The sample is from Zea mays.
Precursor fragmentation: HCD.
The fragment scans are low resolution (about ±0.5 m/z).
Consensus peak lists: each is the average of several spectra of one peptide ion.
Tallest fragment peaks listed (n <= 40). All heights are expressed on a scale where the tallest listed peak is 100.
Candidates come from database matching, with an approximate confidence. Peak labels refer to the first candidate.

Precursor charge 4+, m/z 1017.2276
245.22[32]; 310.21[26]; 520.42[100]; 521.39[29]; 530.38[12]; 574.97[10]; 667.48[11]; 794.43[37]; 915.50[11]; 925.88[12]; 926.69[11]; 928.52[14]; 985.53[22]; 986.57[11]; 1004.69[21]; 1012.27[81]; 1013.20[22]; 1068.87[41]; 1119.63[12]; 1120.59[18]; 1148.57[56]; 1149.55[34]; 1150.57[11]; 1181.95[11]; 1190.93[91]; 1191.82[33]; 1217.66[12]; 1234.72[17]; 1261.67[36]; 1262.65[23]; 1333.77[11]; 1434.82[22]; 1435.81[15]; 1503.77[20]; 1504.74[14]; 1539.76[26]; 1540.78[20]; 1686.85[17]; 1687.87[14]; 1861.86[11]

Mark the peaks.
ion	m/z
y2 +YK	310.21
y4 +PL	520.42
y8	1004.69
y9 +D	1119.63
y10 +D	1234.72
y11 +V	1333.77
y12 +T	1434.82
y18++	1012.27
y19++ +L	1068.87
y21++ +PF	1190.93
y21+++	794.43
b5	530.38
b8 +HC(+57.02)T	928.52
b9 +G	985.53
b10 +Y	1148.57
b10++	574.97
b11 +L	1261.67
b13 +YD	1539.76
b14 +F	1686.85
a10	1120.59
b6 or y11++	667.48
y4 13C	521.39
b9 13C	986.57
b10 13C	1149.55
b11 13C	1262.65
y12 13C	1435.81
b13 13C	1540.78
b14 13C	1687.87

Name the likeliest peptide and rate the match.
ADVIMHC(+57.02)TGYLYDFPFLGDDSTITVDDNRVDPLYK (confident, 99%)

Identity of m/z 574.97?
m/z 574.97 = b10++; the first 10 residues (ADVIMHCTGY), charge 2+.

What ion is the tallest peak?
m/z 520.42 is identified as y4, representing the last 4 residues (PLYK), charge 1+.

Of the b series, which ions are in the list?
b5, b8, b9, b10, b11, b13 and b14.

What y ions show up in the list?
y2, y4, y8, y9, y10, y11, y12, y18, y19 and y21.